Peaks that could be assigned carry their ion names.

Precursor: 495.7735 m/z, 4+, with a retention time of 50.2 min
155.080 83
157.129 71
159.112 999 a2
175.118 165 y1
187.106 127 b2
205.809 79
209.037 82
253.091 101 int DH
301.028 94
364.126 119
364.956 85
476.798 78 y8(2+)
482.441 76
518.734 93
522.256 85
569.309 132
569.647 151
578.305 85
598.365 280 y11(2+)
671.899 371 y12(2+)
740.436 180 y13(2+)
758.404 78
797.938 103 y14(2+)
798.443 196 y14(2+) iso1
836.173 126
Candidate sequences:
#1 SVAQDHFATARPVIQALR [90%]
Mods: none
Formula: C87H142N28O25
Calculated monoisotopic mass: 1979.0701 Da
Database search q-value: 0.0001
From protein: Putative Tn7-like transposition protein C (NITMOv2_4278, A0A0K2GI82)
Location: 369-386
Organism: Nitrospira moscoviensis
Order taken from the database: S1-V2, A3-Q4, A8-A10, R11-L17

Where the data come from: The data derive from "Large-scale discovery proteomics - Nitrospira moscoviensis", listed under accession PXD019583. The sample analysed here came from Nitrospira moscoviensis. Experimental condition: run type: fraction series; strain: M-1; genome: NZ_CP011801.1; material: cells; medium: NOB mineral salts medium with nitrite; setting: membrane bioreactor, steady state; extract: soluble protein fraction, high pH reversed-phase fractionated; fraction: high pH fraction 7. The proteins had been digested by trypsin. Spectrometer: Q Exactive.